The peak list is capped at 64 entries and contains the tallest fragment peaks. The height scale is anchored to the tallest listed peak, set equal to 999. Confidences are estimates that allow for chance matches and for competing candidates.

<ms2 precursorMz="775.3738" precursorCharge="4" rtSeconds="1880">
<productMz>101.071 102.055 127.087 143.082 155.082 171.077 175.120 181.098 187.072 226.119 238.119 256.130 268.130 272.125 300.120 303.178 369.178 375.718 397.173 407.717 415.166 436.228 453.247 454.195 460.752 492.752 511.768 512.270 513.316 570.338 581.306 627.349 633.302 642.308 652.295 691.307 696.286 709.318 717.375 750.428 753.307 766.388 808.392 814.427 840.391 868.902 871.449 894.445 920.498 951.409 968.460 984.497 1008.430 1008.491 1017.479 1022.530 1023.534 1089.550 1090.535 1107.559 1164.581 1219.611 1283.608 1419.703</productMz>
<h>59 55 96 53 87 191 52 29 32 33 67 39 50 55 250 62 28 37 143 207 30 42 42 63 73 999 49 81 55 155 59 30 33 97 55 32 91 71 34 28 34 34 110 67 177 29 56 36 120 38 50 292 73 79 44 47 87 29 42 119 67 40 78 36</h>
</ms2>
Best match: GPQGLQGQQGGVGPTGPP(ox)GEP(ox)GEP(ox)GPM(ox)GPIGAR
Estimated probability: 65%
Peak labels: {"175.120": "y1 +R", "303.178": "y3 +GA", "513.316": "y5 +PI", "570.338": "y6 +G", "717.375": "y7 +M(ox)", "814.427": "y8 +P", "407.717": "y8(2+)", "871.449": "y9 +G", "436.228": "y9(2+)", "984.497": "y10 +P(ox)", "492.752": "y10(2+)", "1283.608": "y13 +P(ox)GE", "642.308": "y13(2+)", "840.391": "y17(2+)", "868.902": "y18(2+) +G", "155.082": "b2 +GP", "453.247": "b5 +QGL", "581.306": "b6 +Q", "766.388": "b8 +GQ", "894.445": "b9 +Q", "1008.491": "b11 +GG", "1107.559": "b12 +V", "1164.581": "b13 +G", "1419.703": "b16 +PTG", "750.428": "y8-CH4SO", "375.718": "y8-CH4SO(2+)", "920.498": "y10-CH4SO", "460.752": "y10-CH4SO(2+)", "1219.611": "y13-CH4SO", "633.302": "y13-H2O(2+)", "808.392": "y17-CH4SO(2+)", "1089.550": "b12-H2O", "1090.535": "b12-NH3", "127.087": "a2", "143.082": "P(ox)G-CO internal", "171.077": "P(ox)G internal", "187.072": "GE internal", "226.119": "PQ internal", "238.119": "GPT-H2O internal", "256.130": "GPT internal", "268.130": "GPP(ox) internal", "300.120": "P(ox)GE internal", "369.178": "TGPP(ox) internal", "397.173": "PP(ox)GE internal", "415.166": "P(ox)GPM(ox) internal", "101.071": "imm Q", "102.055": "imm E"}

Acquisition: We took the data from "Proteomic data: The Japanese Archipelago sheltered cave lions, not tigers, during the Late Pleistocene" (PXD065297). Sample conditions: organism: Panthera tigris; material: bone; setting: modern museum specimen; extract: ammonium bicarbonate extraction, trypsin digestion. Peptides were generated by digestion with trypsin. Spectra were recorded on Orbitrap Exploris 480 using HCD fragmentation.